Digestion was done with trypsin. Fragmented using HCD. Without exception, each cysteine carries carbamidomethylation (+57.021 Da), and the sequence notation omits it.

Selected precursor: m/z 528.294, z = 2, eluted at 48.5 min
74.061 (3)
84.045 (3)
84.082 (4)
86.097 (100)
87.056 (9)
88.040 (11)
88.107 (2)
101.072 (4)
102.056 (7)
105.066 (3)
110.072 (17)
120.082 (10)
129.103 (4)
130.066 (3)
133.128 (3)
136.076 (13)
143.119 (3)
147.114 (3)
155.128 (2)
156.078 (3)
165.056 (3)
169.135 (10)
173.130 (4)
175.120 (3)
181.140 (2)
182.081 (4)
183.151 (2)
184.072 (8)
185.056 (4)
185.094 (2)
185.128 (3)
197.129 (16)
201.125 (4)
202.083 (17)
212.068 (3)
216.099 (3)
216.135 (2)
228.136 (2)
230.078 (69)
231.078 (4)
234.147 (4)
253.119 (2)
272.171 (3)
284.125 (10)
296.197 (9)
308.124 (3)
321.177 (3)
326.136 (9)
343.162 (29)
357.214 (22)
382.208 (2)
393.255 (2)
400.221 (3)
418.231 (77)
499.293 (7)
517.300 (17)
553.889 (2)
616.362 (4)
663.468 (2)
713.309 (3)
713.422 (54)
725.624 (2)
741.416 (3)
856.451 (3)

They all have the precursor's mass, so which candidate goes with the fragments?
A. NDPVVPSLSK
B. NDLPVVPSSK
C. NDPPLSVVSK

B
Matched ions (b and y): 3 for A, 9 for B and 3 for C.

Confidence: 99%
Peak annotations:
* 84.082 = K-NH3 immonium
* 86.097 = L/I immonium
* 87.056 = a1
* 88.040 = D immonium
* 129.103 = y1-H2O
* 147.114 = y1
* 169.135 = int(PV-CO)
* 185.094 = int(PS)
* 197.129 = int(PV)
* 202.083 = a2
* 212.068 = b2-H2O
* 216.135 = y2-H2O
* 230.078 = b2
* 234.147 = y2
* 296.197 = int(PVV)
* 321.177 = y3
* 326.136 = b3-NH3
* 343.162 = b3
* 357.214 = y7++
* 400.221 = y4-H2O
* 418.231 = y4
* 499.293 = y5-H2O
* 517.300 = y5
* 713.422 = y7